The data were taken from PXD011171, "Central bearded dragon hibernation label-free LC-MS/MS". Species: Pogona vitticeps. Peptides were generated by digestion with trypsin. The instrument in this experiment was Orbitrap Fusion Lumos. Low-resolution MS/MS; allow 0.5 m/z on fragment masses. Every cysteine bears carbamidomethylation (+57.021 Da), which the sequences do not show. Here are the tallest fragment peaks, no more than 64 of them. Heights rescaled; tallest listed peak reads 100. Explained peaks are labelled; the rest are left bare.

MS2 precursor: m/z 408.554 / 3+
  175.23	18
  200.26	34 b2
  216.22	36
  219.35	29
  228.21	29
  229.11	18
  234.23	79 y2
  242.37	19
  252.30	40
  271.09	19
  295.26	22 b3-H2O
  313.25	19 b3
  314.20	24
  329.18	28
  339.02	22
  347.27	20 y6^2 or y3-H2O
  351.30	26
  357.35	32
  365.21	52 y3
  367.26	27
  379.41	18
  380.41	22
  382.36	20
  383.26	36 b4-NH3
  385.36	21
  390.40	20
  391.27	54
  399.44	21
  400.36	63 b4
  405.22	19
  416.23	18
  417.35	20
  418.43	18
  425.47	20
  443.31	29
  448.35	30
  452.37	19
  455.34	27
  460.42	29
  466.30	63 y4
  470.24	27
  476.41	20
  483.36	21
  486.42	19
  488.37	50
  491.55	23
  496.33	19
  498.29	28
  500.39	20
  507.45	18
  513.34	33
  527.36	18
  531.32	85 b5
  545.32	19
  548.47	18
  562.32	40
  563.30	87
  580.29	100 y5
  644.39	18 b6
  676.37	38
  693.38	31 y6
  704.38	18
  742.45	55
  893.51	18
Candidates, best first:
* AKLSMLNTMSK (99%)
Modifications: none | Theoretical neutral mass: 1222.6414 Da | Intensity explained: 31% | Bond coverage: 8 of 10 | Protein match: Endophilin-A1 isoform X2 (SH3GL2, A0ABM5FRX4) | Position in protein: 66-76 | Protein's organism: Pogona vitticeps | Stretches of unproven order: A1-K2, S10-K11